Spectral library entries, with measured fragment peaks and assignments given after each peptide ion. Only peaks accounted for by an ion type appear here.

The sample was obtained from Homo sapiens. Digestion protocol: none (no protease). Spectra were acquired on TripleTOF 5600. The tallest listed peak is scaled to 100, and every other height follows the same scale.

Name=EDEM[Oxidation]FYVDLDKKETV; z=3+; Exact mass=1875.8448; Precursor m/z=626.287
1209.652 | 100 y10
1046.563 | 74 y9
136.078 | 59 imm(Y)
1356.723 | 49 y11
604.362 | 41 y5
947.510 | 34 y8
620.613 | 33 precursor-NH3^3
503.141 | 31 b4-H2O
719.387 | 29 y6
356.112 | 27 b3-H2O
474.256 | 24 y8^2
832.478 | 23 y7
217.083 | 22 a2
120.081 | 21 imm(F)
816.884 | 19 y13^2
201.127 | 17 y2-H2O
1028.565 | 16 y9-H2O
929.500 | 16 y8-H2O
912.354 | 13 b7-H2O
813.283 | 12 b6-H2O
Reliability: secure, 99%

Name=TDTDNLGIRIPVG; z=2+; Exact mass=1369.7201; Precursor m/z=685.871
711.447 | 100 y7
272.159 | 56 y3
541.343 | 35 y5
824.535 | 34 y8
1099.578 | 31 b10
660.272 | 22 b6
189.084 | 19 a2
318.128 | 16 b3
1071.580 | 15 a10
327.212 | 14 internal GIR
1053.597 | 12 y10
938.580 | 12 y9
986.488 | 12 b9
654.432 | 10 y6
648.348 | 10 b12^2
643.247 | 10 b6-NH3
199.071 | 10 b2-H2O
Reliability: secure, 99%